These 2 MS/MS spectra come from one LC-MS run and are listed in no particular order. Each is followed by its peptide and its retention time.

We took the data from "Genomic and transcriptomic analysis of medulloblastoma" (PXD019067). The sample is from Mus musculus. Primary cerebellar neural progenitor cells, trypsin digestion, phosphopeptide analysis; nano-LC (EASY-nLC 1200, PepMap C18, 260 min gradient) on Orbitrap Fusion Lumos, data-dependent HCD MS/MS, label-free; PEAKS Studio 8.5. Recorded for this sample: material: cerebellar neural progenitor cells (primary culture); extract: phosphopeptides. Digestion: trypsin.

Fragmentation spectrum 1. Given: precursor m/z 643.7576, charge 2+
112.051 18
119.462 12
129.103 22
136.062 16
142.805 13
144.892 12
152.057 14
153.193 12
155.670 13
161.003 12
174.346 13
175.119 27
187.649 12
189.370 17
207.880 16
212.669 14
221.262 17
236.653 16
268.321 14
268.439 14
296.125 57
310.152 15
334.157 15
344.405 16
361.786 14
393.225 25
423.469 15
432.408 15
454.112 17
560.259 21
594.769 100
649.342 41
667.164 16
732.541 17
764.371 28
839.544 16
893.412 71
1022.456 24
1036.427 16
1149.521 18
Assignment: S[Phospho]PEEDQQAFR
ID confidence: 0.99
Peaks accounted for: 175.119 is y1, 393.225 is y3, 649.342 is y5, 764.371 is y6, 893.412 is y7, 1022.456 is y8, 560.259 is y9^2, 296.125 is b3-H3PO4, 594.769 is parent-H3PO4^2
RT: 49.2 min

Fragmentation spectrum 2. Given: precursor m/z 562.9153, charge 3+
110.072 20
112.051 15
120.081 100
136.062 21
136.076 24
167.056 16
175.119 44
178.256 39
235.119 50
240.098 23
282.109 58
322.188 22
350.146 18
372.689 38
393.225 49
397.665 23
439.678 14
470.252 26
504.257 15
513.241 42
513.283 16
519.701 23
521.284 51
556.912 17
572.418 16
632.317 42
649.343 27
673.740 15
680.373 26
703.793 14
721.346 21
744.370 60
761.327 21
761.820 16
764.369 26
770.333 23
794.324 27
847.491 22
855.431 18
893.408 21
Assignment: FPRS[Phospho]PEEDQQAFR
ID confidence: 0.99
Peaks accounted for: 175.119 is y1, 322.188 is y2, 393.225 is y3, 521.284 is y4, 649.343 is y5, 764.369 is y6, 893.408 is y7, 770.333 is y12^2, 794.324 is b6, 397.665 is b6^2, 519.701 is b8^2, 504.257 is y4-NH3, 632.317 is y5-NH3, 721.346 is y12-H3PO4^2, 761.327 is y12-H2O^2, 761.820 is y12-NH3^2, 470.252 is b4-H3PO4, 556.912 is parent-H2O^3, 120.081 is F immonium
RT: 67.9 min